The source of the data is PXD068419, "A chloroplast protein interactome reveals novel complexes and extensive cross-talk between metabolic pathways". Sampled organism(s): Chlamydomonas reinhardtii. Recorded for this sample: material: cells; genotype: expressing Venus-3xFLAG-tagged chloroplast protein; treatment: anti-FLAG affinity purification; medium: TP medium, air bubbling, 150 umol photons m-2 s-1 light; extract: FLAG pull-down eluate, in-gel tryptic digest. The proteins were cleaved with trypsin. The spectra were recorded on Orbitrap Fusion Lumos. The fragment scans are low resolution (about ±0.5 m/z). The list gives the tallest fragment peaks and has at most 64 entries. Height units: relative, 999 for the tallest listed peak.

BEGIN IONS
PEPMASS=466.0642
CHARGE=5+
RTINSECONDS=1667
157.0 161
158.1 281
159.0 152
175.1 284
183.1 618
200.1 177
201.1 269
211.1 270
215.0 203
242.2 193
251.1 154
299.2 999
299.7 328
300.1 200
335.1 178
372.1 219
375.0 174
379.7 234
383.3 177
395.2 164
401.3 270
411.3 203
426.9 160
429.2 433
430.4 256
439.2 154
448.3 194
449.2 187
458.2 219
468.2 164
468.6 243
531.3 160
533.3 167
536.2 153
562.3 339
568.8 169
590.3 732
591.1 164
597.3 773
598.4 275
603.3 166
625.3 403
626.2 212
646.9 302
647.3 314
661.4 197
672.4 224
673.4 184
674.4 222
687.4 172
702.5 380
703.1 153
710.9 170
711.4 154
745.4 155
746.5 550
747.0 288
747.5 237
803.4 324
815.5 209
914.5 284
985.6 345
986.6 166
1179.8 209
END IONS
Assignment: SQRGPVPLAQLGHAVQRPVGMK
Estimated confidence: 0.99
Mods: none | Monoisotopic mass: 2325.2852 Da | Explained intensity: 35% | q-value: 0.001 | Protein's organism: Chlamydomonas reinhardtii | Neutral mass: 2325.285 Da
What each peak is:
215.0 b4^2
335.1 y3
372.1 b3
401.3 a4
429.2 b4
448.3 b13^3
531.3 y5
590.3 y11^2
603.3 b12^2
625.3 b6
626.2 b6+i
647.3 y12^2
687.4 y6
710.9 y13^2
746.5 y14^2
803.4 y15^2
815.5 y7
914.5 y8
985.6 y9
986.6 y9+i
1179.8 y11